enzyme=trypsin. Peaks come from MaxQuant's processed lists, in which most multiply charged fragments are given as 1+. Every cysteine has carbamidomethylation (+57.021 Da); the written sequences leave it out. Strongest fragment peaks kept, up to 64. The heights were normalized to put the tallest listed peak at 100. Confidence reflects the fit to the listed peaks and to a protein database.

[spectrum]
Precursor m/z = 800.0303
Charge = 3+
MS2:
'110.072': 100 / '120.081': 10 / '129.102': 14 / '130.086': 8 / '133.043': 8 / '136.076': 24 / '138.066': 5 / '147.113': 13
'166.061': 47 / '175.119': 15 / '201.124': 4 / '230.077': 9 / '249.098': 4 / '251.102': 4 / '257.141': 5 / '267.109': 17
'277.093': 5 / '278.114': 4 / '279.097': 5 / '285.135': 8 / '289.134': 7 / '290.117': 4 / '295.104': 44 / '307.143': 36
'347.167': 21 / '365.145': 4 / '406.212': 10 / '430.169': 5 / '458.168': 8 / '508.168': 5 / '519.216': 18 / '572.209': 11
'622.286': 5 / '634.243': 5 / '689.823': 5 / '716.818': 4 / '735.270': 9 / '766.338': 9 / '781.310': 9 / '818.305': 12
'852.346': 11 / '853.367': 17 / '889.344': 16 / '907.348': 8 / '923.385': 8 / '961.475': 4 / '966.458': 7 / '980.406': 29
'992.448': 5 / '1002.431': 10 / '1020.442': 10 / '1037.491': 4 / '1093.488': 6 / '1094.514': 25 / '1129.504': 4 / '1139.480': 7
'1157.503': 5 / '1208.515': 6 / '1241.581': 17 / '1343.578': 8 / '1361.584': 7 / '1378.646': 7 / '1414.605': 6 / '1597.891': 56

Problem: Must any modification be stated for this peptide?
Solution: Yes. What should be reported: formylation on the N-terminus.

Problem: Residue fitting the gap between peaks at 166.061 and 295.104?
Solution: For a gap of 129.043, the match is glutamate (E), with residue mass 129.043.

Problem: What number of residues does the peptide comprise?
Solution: A total of 21 residues.

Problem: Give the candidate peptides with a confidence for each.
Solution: (+27.99)-HEYNYTALHFGALSGSSEVCK
Posterior probability: 0.85
Alternative assignments: none of these, 0.15

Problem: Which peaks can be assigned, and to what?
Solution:
147.113,y1+
307.143,y2+
406.212,y3+
622.286,y5+
766.338,y7+
853.367,y8+
966.458,y9+
1037.491,y10+
1094.514,y11+
1241.581,y12+
1378.646,y13+
689.823,y13++
166.061,b1+
295.104,b2+
458.168,b3+
572.209,b4+
735.270,b5+
1020.442,b8+
1157.503,b9+
1361.584,b11+
716.818,b12++
129.102,y1-H2O+
130.086,y1-NH3+
289.134,y2-H2O+
290.117,y2-NH3+
277.093,b2-H2O+
818.305,b6-H2O+
889.344,b7-H2O+
1002.431,b8-H2O+
1139.480,b9-H2O+
1343.578,b11-H2O+
1414.605,b12-H2O+
138.066,a1+
267.109,a2+
430.169,a3+
992.448,a8+
1129.504,a9+
201.124,internal LS
257.141,internal HF-CO
278.114,internal YN
285.135,internal HF
110.072,imm H
120.081,imm F
133.043,imm C(cam)
136.076,imm Y

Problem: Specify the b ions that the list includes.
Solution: b1, b2, b3, b4, b5, b8, b9, b11 and b12.

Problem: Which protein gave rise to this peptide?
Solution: Ankyrin repeat and MYND domain-containing protein 2 (LOC126912202, A0A9R0F1I1, Spodoptera frugiperda), residues 76 to 96; it is shared, with other genes numbering 2.